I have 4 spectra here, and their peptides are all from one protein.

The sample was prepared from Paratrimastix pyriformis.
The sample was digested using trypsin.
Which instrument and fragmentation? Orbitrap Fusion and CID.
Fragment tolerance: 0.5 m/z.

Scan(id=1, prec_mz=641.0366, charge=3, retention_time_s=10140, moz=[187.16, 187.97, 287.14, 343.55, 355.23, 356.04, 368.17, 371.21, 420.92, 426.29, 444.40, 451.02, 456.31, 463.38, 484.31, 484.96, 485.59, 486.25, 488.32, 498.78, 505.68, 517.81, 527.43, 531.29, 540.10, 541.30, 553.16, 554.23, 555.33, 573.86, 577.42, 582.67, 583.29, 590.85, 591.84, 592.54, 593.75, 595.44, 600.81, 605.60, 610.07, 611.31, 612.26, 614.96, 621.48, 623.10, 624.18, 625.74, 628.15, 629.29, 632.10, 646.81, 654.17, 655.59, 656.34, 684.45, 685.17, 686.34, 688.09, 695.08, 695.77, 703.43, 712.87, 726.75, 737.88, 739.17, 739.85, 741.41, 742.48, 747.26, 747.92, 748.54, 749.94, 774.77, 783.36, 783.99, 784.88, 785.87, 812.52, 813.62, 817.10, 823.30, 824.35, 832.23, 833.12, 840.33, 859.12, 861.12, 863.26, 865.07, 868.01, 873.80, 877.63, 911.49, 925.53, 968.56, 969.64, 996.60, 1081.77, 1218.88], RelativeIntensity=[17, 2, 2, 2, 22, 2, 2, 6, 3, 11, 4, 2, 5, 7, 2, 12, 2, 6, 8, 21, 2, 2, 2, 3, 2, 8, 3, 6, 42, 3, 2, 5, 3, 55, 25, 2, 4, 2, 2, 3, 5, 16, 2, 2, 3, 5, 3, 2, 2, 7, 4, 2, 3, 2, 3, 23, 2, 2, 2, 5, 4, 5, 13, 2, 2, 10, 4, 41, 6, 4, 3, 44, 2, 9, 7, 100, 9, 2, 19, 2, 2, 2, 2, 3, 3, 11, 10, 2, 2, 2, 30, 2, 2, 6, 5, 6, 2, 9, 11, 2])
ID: (+229.16)-VALDIVAGLTQGGAAPAPA (prob. 95%)
Explained peaks:
ion	m/z
b15 2+	783.99
b14 2+	748.54
b5	741.41
b17 2+	868.01
b12 2+	684.45
y4	355.23
a6	812.52
y2	187.16
y8	611.31
b13 2+	712.87
b8 2+	484.96
y10	840.33
y5	426.29
b9 or y13	1081.77
b17-H2O 2+	859.12
b9 2+	541.30
b5 M+1	742.48
y7	554.23
b7	911.49
b8	968.56
y8 M+1	612.26
y4 M+1	356.04
b8 M+1	969.64

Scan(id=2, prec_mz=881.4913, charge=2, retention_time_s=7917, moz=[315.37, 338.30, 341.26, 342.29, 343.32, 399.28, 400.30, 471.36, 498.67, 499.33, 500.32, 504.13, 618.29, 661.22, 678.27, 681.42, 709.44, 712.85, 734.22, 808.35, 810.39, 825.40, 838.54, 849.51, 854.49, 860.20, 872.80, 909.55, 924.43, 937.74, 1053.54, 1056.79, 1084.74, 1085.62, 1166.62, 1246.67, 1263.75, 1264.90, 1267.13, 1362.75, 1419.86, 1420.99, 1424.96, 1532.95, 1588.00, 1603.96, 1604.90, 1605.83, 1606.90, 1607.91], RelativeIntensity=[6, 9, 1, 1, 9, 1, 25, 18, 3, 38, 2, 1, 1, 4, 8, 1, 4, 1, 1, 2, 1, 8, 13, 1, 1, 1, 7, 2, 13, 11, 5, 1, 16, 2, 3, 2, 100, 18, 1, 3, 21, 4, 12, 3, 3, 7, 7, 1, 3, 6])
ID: (+229.16)-IGVPLEVFPNEYR (prob. 99%)
Explained peaks:
ion	m/z
y10	1263.75
b3	499.33
b2	400.30
y12	1419.86
a3	471.36
y10 M+1	1264.90
b8	1084.74
b6	838.54
y7	924.43
b11	1424.96
b7	937.74
y2	338.30
b1	343.32
y6	825.40
y5	678.27
precursor-H2O 2+	872.80
a1	315.37
y8	1053.54
y5-NH3	661.22
b5	709.44
y12 M+1	1420.99
y11	1362.75
b12	1588.00
y9	1166.62
y6-NH3	808.35
b8 M+1	1085.62
b3 M+1	500.32

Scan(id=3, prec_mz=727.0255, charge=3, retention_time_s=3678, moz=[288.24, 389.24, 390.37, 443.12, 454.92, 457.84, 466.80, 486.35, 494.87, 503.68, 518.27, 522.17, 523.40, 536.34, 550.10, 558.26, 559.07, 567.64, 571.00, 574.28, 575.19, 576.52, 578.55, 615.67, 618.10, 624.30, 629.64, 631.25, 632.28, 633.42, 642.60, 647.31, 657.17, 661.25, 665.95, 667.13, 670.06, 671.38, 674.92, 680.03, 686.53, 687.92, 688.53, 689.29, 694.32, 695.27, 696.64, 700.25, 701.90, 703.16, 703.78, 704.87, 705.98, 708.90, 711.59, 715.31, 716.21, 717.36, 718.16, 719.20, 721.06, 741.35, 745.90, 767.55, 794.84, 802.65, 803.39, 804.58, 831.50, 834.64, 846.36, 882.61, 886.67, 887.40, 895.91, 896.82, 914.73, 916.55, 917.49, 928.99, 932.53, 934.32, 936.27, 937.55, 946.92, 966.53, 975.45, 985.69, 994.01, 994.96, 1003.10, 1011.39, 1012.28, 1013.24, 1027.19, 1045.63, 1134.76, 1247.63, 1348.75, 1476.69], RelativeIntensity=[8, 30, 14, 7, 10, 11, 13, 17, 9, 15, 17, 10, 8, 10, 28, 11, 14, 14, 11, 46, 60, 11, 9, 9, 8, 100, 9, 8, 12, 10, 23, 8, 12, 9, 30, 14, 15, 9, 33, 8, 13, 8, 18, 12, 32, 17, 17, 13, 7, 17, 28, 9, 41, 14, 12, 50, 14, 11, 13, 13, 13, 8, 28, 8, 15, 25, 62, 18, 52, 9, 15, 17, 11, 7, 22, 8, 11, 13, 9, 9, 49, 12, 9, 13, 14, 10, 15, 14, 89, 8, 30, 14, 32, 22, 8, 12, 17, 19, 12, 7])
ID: (+229.16)-ASETGGNC(+57.02)QLTQQGETIR (prob. 99%)
Explained peaks:
ion	m/z
b10 2+	624.30
b17-H2O 2+	994.01
y5	575.19
y7	831.50
y8	932.53
b11 2+	674.92
b11-H2O 2+	665.95
b17 2+	1003.10
y3	389.24
b15 2+	895.91
b10	1247.63
y4	518.27
b7	846.36
y8 2+	466.80
precursor-H2O 3+	721.06
b11	1348.75
y9	1045.63
y2	288.24
b12	1476.69

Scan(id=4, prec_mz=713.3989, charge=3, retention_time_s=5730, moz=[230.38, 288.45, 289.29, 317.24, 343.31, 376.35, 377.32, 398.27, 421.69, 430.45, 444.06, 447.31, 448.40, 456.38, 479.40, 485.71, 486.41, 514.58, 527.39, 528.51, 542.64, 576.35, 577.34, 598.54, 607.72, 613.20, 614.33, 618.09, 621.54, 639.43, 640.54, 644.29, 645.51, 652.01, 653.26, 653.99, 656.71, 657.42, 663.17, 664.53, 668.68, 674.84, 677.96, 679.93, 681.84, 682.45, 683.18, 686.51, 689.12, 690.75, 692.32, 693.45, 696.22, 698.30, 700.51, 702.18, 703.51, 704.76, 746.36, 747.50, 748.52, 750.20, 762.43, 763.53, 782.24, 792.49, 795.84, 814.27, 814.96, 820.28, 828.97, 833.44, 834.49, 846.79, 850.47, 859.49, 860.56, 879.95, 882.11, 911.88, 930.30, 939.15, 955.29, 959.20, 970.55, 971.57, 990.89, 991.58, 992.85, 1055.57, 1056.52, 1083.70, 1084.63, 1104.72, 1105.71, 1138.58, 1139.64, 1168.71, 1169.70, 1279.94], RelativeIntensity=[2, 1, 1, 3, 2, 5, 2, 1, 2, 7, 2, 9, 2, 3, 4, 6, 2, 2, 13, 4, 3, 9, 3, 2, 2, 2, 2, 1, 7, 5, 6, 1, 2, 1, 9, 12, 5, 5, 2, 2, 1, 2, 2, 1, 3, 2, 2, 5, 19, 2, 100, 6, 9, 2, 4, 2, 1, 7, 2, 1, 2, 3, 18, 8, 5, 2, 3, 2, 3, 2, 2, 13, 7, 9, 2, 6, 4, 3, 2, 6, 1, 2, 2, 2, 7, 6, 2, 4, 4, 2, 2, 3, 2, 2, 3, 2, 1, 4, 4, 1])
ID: (+229.16)-SPIANM(+15.99)PVIHAWEAK(+229.16) (prob. 99%)
Explained peaks:
ion	m/z
b11 2+	689.12
y4	762.43
y5	833.44
b3	527.39
y2	447.31
y3	576.35
b13 2+	846.79
b10 2+	653.26
y4 M+1	763.53
y6	970.55
y5 M+1	834.49
b6	859.49
y9 2+	640.54
y1	376.35
b6 M+1	860.56
b9	1168.71
y7	1083.70
y3 M+1	577.34
b1	317.24
b14 2+	882.11
y2 M+1	448.40
y7 M+1	1084.63
y1 M+1	377.32

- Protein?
  NAD(P) transhydrogenase, mitochondrial (PAPYR_8461, B0F474).

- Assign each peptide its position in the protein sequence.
  SPIANMPVIHAWEAK (439-453), VALDIVAGLTQGGAAPAPA (489-507), IGVPLEVFPNEYR (537-549), ASETGGNCQLTQQGETIR (826-843).

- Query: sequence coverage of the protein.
  6% (65 of 1151 residues).